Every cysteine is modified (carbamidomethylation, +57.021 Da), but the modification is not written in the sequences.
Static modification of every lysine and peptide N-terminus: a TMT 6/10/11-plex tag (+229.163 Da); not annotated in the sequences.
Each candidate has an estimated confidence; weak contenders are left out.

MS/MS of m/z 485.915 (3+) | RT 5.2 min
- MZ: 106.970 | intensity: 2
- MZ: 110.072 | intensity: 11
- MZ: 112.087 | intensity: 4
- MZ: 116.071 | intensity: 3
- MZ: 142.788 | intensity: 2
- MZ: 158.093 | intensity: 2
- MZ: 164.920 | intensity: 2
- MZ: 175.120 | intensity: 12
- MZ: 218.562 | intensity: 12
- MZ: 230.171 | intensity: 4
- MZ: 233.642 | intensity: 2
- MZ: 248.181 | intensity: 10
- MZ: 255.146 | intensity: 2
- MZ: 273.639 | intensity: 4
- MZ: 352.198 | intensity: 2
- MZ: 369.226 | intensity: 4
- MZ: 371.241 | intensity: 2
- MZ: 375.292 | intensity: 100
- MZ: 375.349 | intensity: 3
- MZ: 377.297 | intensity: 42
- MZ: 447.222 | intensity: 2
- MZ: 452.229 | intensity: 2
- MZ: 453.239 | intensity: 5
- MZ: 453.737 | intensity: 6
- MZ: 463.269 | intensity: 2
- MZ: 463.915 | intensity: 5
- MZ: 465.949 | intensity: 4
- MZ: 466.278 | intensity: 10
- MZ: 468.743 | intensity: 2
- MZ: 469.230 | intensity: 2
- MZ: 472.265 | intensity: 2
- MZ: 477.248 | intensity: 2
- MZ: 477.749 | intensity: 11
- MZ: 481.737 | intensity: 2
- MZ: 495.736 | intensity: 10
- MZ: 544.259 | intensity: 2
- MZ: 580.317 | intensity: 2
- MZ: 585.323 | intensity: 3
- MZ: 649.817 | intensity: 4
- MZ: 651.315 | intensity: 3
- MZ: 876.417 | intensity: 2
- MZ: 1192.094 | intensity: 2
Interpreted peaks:
m/z 175.120: y1
m/z 495.736: b6^2
m/z 466.278: y4
m/z 230.171: whole tag
m/z 369.226: y3
m/z 112.087: imm. R-17
m/z 585.323: b3-17
m/z 158.093: y1-17
m/z 255.146: y2-17
m/z 233.642: y4^2
m/z 580.317: y5
m/z 876.417: b5
m/z 544.259: b7^2
m/z 352.198: y3-17
Putative peptide: SRECNNPPPR
ID confidence: 90%
PTMs: only the fixed ones
Share of listed intensity explained: 20%
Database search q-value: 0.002
Protein: Complement component C7 (C7, A0ABK0M8W6)
Species: Rattus norvegicus
Residues whose order the peaks leave open: S1-N5

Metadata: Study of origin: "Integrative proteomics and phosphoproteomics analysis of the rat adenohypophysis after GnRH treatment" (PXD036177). Sample from Rattus norvegicus. Sample details: material: adenohypophysis; multiplexed conditions: negative control and GnRH (gonadorelin) treated. Cleaved with trypsin. Mass spectrometer Q Exactive HF, fragmentation HCD.